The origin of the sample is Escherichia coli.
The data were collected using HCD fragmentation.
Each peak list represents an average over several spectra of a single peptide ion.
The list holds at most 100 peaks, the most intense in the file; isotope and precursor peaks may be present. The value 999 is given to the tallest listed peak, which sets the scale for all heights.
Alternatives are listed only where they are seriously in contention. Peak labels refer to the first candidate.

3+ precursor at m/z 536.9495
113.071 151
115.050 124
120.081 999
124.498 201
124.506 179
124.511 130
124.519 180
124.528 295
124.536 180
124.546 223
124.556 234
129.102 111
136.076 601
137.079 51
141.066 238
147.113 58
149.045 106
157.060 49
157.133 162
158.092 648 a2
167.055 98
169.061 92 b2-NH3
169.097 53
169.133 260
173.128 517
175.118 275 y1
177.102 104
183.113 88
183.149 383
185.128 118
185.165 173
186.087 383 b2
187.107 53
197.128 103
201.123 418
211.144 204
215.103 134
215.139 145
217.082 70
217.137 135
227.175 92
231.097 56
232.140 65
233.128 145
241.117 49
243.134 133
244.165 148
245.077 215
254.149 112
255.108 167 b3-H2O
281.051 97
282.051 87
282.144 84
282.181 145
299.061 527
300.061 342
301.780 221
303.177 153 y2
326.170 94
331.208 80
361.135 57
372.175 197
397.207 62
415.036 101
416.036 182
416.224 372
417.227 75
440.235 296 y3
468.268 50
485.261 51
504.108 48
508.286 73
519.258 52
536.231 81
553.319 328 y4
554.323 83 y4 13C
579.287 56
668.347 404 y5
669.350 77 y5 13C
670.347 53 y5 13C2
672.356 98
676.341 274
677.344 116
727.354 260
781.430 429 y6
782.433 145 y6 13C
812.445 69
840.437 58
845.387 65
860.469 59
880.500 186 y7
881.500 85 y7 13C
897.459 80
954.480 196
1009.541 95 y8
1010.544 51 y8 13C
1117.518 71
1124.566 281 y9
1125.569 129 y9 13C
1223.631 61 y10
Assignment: NASLVDEVLDIHQR
Assignment confidence: high, 99%
Other contenders: nothing close
PTMs: none
Source protein: Cysteine synthase B (cysM, P16703)
Location: 222-235
Protein's organism: Escherichia coli
Order taken from the database: N1-A2, S3-L4